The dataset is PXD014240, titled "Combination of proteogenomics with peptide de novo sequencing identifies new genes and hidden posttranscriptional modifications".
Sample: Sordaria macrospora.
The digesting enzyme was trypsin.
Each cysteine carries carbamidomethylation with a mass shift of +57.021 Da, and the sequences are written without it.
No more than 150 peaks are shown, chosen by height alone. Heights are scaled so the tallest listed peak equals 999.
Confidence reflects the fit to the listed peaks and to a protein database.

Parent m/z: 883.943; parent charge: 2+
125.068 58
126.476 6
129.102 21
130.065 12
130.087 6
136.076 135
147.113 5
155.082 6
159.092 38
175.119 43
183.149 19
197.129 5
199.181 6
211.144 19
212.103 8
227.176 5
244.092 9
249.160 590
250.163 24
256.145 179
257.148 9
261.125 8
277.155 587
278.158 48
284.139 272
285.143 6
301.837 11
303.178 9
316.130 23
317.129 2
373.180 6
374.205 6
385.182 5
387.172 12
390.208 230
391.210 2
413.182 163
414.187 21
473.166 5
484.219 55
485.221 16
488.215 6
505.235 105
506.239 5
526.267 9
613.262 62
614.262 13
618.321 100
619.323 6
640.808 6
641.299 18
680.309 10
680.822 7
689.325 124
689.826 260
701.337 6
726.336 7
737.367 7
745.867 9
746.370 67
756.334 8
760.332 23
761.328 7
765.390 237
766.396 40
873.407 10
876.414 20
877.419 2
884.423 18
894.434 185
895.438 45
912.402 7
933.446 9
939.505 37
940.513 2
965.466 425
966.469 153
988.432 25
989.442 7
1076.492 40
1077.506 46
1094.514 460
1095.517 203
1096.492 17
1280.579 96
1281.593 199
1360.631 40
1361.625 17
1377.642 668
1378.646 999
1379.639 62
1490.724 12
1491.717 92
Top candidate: YIIPWEAEFIDSQR
Assignment confidence: confident
PTMs: none; Calculated mass: 1765.8675 Da; From protein: MPN domain-containing protein (SMACR_02111, A0A8S8ZKF6); Position in protein: 1409-1422; Protein's organism: Sordaria macrospora; Order not shown by the fragments: Y1-I2
What each peak is: 136.08 immonium Y | 159.09 immonium W | 175.12 y1 | 183.15 internal IP-CO | 199.18 internal II-CO | 211.14 internal IP | 227.18 internal II | 249.16 a2 | 250.16 a2 13C | 256.15 internal PW-CO | 257.15 internal PW-CO 13C | 277.16 b2 | 278.16 b2 13C | 284.14 internal PW | 285.14 internal PW 13C | 303.18 y2 | 316.13 internal WE | 373.18 y3-NH3 | 390.21 y3 | 391.21 y3 13C | 413.18 internal PWE | 414.19 internal PWE 13C | 484.22 internal PWEA | 485.22 internal PWEA 13C | 488.22 y4-NH3 | 505.24 y4 | 506.24 y4 13C | 526.27 internal IPWE | 613.26 internal PWEAE | 614.26 internal PWEAE 13C | 618.32 y5 | 619.32 y5 13C | 689.33 y11²⁺ | 745.87 y12²⁺ | 760.33 internal PWEAEF | 765.39 y6 | 766.40 y6 13C | 876.41 y7-H2O | 877.42 y7-H2O 13C | 894.43 y7 | 895.44 y7 13C | 965.47 y8 | 966.47 y8 13C | 1076.49 y9-H2O | 1094.51 y9 | 1095.52 y9 13C | 1280.58 y10 | 1360.63 y11-NH3 | 1361.63 y11-NH3 13C | 1377.64 y11 | 1378.65 y11 13C | 1379.64 y11 13C2 | 1490.72 y12